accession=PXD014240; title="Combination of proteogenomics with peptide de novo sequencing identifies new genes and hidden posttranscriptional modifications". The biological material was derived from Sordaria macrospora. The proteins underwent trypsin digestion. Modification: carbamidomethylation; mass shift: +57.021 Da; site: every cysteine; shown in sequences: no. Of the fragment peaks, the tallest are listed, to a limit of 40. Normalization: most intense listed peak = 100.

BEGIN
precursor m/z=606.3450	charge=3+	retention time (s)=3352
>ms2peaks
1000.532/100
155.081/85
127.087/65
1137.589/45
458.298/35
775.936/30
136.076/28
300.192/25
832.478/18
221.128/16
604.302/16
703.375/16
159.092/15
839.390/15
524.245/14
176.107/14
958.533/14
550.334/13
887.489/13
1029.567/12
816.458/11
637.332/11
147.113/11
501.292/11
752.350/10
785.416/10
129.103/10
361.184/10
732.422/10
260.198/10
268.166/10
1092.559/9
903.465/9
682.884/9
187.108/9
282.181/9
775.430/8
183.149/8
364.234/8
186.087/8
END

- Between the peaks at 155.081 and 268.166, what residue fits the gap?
  Observed difference: 113.085. Matching residue: leucine or isoleucine (L/I). Residue mass: 113.084.

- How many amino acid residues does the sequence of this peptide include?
  The peptide has 17 residues.

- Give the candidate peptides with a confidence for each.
  GPLSVLIHPNTTEPTLK (very high, 99%)

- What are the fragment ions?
  127.087 -> a2, 129.103 -> y1-H2O, 147.113 -> y1, 155.081 -> b2, 187.108 -> int SV, 260.198 -> y2, 268.166 -> b3, 282.181 -> int LSV-H2O, 300.192 -> int LSV, 364.234 -> int LIH, 458.298 -> y4, 775.430 -> y14(2+), 1000.532 -> y9, 1137.589 -> y10
Looks chimeric with: FTGQLGNAAAALVGDREK (3+, m/z 606.65): 604.302 -> y5, 703.375 -> y6, 816.458 -> y7, 887.489 -> y8, 958.533 -> y9, 1029.567 -> y10